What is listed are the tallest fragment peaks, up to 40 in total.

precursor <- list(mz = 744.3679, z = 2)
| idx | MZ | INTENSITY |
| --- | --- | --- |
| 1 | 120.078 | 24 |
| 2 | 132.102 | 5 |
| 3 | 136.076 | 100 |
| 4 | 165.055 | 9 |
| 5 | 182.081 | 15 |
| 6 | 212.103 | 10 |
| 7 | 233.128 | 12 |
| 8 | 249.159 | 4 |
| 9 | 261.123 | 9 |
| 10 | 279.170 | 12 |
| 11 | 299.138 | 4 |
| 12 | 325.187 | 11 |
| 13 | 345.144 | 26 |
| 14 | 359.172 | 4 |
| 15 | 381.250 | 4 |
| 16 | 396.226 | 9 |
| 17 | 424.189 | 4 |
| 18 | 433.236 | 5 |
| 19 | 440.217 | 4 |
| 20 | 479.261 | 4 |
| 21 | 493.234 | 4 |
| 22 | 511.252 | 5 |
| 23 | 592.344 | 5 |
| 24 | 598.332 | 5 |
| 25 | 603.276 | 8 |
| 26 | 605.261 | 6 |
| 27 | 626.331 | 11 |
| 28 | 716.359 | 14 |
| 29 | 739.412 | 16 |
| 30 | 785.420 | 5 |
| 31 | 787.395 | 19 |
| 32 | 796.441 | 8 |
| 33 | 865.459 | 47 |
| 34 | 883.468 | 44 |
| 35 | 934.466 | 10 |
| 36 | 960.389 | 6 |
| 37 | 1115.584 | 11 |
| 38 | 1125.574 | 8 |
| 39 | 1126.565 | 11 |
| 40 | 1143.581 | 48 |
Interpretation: FPNPGLLGSPYYY
Reliability: 0.98
Modified residues: none
Backbone bonds with an ion: 7 of 12
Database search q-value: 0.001
Organism: Homo sapiens
Precursor neutral mass: 1486.721 Da
Matched peaks: 136.076 (Imm-Y); 1143.581 (b11); 865.459 (b9-H2O); 883.468 (b9); 345.144 (y2); 739.412 (b7); 182.081 (y1); 233.128 (int(PY-CO)); 1126.565 (b11-NH3); 626.331 (b6); 1115.584 (a11); 212.103 (int(PN)); 261.123 (int(PY)); 1125.574 (b11-H2O); 796.441 (b8); 605.261 (y4); 592.344 (int(PNPGLL)); 598.332 (a6); 479.261 (int(PNPGL)); 359.172 (b3); 381.250 (int(PGLL)); 424.189 (int(PYY))

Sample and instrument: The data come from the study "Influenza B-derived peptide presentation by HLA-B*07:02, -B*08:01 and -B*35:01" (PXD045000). The sample was sourced from Homo sapiens. Conditions of this sample: strain: C1R.B*35:01; material: B-lymphoblastoid cells; genotype: transfected with HLA-B*35:01; treatment: uninfected; extract: HLA class I peptides immunopurified with W6/32 antibody; fraction: pool 5. The peptides went into the measurement without being digested by a protease. The peptides were measured on Q Exactive.